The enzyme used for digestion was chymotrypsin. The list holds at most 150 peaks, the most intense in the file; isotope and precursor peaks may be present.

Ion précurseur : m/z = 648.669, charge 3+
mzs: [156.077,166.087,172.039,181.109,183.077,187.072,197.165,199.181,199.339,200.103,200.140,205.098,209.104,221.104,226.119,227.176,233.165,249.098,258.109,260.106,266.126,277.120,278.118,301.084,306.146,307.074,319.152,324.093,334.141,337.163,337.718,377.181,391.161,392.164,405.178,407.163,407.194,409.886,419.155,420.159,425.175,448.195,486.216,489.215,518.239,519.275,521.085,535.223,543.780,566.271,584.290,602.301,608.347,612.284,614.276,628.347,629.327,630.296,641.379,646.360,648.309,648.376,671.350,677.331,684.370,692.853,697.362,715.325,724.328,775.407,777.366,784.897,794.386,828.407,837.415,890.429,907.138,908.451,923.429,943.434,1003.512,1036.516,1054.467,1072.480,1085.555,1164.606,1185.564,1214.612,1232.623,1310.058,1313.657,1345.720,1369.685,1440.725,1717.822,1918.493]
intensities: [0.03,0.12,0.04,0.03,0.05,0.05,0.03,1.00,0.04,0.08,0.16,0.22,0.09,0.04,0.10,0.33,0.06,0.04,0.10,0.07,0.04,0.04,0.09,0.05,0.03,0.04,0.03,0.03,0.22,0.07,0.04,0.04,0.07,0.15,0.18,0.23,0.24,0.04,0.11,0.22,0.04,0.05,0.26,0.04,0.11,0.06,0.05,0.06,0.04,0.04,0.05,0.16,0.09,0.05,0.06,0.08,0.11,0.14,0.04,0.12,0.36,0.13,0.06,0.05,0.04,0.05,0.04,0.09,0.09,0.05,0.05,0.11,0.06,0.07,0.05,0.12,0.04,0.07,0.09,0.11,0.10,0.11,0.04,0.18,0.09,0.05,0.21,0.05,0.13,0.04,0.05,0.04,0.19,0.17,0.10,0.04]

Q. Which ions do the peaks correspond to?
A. 199.181: a2; 227.176: b2; 258.109: GEA internal; 260.106: y2-H2O; 278.118: y2; 334.141: FGE internal; 337.163: QHA internal; 405.178: FGEA internal; 486.216: y4; 614.276: y5; 692.853: y12^2; 715.325: y6; 777.366: y14-NH3^2; 828.407: y7; 943.434: y8; 1054.467: y9-H2O; 1072.480: y9; 1185.564: y10; 1313.657: y11; 1717.822: y15

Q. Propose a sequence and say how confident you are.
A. {"IIFGEAKIEDLTQHAQM": "99%"}

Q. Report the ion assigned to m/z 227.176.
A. m/z 227.176 represents b2, namely the first 2 residues (II), charge 1+.

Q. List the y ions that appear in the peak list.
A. y2, y4, y5, y6, y7, y8, y9, y10, y11, y12 and y15.